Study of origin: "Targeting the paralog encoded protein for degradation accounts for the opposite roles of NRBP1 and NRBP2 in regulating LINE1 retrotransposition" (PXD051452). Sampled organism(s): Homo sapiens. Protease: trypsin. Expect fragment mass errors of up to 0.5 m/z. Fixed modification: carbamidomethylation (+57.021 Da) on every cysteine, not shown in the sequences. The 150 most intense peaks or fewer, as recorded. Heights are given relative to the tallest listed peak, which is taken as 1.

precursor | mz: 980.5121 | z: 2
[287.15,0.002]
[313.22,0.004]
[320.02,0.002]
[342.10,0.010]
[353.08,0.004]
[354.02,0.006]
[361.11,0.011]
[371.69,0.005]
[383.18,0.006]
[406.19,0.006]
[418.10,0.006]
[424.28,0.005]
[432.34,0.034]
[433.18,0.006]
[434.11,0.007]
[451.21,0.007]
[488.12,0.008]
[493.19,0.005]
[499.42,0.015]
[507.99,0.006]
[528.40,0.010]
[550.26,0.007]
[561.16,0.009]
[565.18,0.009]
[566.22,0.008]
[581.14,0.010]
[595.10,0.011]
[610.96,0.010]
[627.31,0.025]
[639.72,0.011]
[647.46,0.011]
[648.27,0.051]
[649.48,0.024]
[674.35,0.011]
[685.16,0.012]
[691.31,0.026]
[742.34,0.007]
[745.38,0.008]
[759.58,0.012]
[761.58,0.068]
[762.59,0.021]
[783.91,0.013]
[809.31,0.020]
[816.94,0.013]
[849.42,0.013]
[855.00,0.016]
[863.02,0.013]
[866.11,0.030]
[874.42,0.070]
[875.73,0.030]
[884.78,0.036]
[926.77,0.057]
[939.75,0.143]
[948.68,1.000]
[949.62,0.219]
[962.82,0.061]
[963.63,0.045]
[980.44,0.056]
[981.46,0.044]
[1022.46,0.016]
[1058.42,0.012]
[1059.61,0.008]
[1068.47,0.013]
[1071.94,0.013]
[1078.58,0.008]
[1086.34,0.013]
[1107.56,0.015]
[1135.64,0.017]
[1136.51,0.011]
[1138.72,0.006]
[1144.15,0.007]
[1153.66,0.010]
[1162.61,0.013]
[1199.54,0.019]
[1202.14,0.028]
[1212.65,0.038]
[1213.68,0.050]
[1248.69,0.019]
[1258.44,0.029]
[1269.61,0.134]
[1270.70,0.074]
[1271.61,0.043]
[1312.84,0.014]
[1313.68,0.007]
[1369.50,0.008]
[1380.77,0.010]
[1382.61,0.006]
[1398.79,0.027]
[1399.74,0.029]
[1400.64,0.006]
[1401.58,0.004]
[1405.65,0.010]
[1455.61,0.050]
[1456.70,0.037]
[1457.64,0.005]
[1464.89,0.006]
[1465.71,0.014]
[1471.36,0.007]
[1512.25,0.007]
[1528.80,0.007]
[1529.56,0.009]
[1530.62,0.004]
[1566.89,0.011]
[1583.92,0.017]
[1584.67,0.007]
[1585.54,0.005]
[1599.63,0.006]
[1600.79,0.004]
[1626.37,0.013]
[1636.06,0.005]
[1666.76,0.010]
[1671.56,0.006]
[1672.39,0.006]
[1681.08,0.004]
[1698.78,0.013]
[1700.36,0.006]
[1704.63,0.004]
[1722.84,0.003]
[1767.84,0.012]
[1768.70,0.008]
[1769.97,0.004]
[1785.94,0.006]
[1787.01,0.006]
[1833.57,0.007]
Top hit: KTM(+15.99)QGEGPQLLLSEAVSR, confident, 99%
Mods: oxidation on M3
Molecular formula: C82H142N24O29S
Precursor error: +0.1 ppm
Share of listed intensity explained: 21%
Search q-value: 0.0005
Source protein: Large proline-rich protein BAG6 (BAG6, P46379)
Neutral mass: 1959.010 Da
Residues whose order the peaks leave open: K1-T2, M3-Q4, P8-L10, A15-R18
Annotation:
m/z 432.34: y4
m/z 648.27: y6
m/z 761.58: y7
m/z 874.42: y8
m/z 1212.65: y11
m/z 1269.61: y12
m/z 1398.79: y13
m/z 1455.61: y14
m/z 866.11: y16²⁺
m/z 691.31: b6
m/z 1399.74: b13
m/z 433.18: y4+i
m/z 762.59: y7+i
m/z 1270.70: y12+i
m/z 1400.64: b13+i
m/z 1456.70: y14+i